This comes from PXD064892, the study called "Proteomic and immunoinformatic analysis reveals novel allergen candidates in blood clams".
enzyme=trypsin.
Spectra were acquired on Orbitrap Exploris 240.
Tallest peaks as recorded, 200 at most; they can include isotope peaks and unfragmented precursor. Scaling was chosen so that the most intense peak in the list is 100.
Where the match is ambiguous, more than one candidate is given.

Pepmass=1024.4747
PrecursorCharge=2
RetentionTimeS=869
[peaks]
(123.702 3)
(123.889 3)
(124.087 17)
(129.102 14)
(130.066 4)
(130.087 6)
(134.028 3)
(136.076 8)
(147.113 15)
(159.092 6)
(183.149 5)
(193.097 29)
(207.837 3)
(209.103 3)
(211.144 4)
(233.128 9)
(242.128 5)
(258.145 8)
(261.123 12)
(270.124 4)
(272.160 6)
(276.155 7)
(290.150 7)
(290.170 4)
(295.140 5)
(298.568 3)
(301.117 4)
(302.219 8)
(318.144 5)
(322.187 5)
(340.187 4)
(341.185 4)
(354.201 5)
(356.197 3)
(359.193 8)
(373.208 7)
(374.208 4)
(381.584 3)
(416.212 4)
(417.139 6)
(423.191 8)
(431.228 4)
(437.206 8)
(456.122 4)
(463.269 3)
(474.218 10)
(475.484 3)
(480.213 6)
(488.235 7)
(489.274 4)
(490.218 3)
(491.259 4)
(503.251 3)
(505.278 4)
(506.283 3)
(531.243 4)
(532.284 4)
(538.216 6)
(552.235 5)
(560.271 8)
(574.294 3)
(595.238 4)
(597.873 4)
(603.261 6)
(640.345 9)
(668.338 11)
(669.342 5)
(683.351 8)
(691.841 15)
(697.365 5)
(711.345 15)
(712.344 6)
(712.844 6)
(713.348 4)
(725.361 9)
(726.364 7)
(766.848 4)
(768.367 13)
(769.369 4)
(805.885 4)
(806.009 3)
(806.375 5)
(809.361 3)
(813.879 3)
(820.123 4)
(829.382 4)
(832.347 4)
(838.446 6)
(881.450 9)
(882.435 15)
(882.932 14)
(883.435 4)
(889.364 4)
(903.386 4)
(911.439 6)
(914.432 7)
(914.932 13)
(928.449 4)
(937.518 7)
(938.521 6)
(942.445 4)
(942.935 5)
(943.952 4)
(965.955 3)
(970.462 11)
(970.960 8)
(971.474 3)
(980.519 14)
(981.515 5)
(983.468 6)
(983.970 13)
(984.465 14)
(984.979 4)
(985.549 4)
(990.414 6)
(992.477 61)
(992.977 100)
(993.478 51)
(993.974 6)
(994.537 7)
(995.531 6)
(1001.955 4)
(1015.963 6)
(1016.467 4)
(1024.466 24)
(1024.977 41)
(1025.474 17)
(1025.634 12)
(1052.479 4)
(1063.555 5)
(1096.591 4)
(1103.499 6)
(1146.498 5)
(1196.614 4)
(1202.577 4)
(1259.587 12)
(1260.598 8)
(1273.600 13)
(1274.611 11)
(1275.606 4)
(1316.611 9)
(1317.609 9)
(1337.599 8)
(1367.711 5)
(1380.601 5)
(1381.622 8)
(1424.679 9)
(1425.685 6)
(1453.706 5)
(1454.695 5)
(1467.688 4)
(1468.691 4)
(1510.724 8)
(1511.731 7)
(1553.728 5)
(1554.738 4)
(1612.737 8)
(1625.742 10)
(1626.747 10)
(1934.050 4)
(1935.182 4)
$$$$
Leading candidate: [Carbamidomethyl]-YPIEHGIITNWDEM[Oxidation]EK (0.70)
Peak labels:
147.113  y1
276.155  y2
423.191  y3
552.235  y4
809.361  y13²⁺
914.432  y15²⁺
318.144  b2
431.228  b3
560.271  b4
980.519  b8
129.102  y1-H2O
130.087  y1-NH3
258.145  y2-H2O
359.193  y3-CH4SO
488.235  y4-CH4SO
603.261  y5-CH4SO
903.386  y7-CH4SO
1424.679  y12-CH4SO
1553.728  y13-CH4SO
882.435  y15-CH4SO²⁺
1063.555  b9-H2O
532.284  b9-H2O²⁺
193.097  a1
290.150  a2
992.477  p-CH4SO²⁺
1015.963  p-NH3²⁺
136.076  Imm-Y
159.092  Imm-W
882.932  y15-CH4SO²⁺ M+1
883.435  y15-CH4SO²⁺ M+2
914.932  y15²⁺ M+1
981.515  b8 M+1
992.977  p-CH4SO²⁺ M+1
993.478  p-CH4SO²⁺ M+2
993.974  p-CH4SO²⁺ M+3
1016.467  p-NH3²⁺ M+1
1425.685  y12-CH4SO M+1
1554.738  y13-CH4SO M+1